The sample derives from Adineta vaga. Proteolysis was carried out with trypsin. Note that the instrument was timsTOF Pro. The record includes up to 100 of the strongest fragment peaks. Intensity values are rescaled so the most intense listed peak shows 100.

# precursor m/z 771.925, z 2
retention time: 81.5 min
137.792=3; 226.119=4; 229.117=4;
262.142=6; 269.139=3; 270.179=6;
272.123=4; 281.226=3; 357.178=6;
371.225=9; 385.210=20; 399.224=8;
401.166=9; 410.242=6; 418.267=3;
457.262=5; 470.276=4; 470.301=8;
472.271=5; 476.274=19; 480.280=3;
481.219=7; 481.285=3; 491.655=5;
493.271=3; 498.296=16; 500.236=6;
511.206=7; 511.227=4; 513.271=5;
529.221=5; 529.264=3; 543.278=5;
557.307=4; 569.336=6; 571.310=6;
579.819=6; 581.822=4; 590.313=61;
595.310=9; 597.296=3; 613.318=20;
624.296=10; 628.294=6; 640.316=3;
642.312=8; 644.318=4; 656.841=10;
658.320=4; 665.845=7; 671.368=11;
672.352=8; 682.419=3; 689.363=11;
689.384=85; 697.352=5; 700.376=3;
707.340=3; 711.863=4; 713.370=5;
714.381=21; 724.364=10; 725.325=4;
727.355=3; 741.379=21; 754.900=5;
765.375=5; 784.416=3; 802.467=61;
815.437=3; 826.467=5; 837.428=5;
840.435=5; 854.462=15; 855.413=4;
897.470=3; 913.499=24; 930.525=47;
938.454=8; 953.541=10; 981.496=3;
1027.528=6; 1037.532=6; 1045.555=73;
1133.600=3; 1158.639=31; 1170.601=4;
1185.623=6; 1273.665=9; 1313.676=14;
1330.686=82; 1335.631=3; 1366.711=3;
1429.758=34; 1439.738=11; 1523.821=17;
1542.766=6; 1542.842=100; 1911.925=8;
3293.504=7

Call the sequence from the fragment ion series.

Given a precursor m/z of 771.925 and a charge of 2+, the neutral mass equals 1541.835 Da.

y ladder as read from the C-terminus, with water plus a proton (19.018) as the base:
y2 262.142: +243.124 = maybe D + K, or R + S; order not shown
y4 476.274: +214.132 = maybe L/I + T; order not shown
y5 590.313: +114.039 = N
y6 689.384: +99.071 = V
y7 802.467: +113.083 = L/I
y8 930.525: +128.058 = Q
y9 1045.555: +115.030 = D
y10 1158.639: +113.084 = L/I
y11 1273.665: +115.026 = D
y12 1330.686: +57.021 = G
y13 1429.758: +99.072 = V
Difference between MH+ and the last y ion: 113.08 = L/I

b ladder from the N-terminus, baseline proton = 1.007:
b? 270.179: +269.172 = maybe L/I + R; order not shown
b? 385.210: +115.031 = D
b? 498.296: +113.086 = L/I
b? 613.318: +115.022 = D
b? 741.379: +128.061 = Q
b? 854.462: +113.083 = L/I
b? 953.541: +99.079 = V

Together the steps give LVGDLDQLVN<214.132><243.124>, with each open stretch written as its mass. Each L may be isoleucine.

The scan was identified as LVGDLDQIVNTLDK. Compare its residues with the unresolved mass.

- TL: calculated 214.132, observed 214.132
- DK: calculated 243.122, observed 243.124
Its calculated mass is 1541.830 Da, and the precursor gives 1541.835.

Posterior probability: 99%
Interpreted peaks: int. DL (229.117) | y2 (262.142) | b3 (270.179) | int. VGD (272.123) | int. LDQ (357.178) | b4 (385.210) | int. GDLD (401.166) | a5 (470.301) | y4 (476.274) | b5-H2O (480.280) | b5 (498.296) | y10-NH3++ (571.310) | y10++ (579.819) | y5 (590.313) | b6-H2O (595.310) | b6 (613.318) | y12-H2O++ (656.841) | y12++ (665.845) | y6-H2O (671.368) | y6-NH3 (672.352) | y6 (689.384) | b7 (741.379) | y7 (802.467) | a8 (826.467) | b8-NH3 (837.428) | b8 (854.462) | y8-NH3 (913.499) | y8 (930.525) | b9 (953.541) | y9-H2O (1027.528) | y9 (1045.555) | y10 (1158.639) | y11 (1273.665) | y12-NH3 (1313.676) | y12 (1330.686) | y13 (1429.758) | parent (1542.842)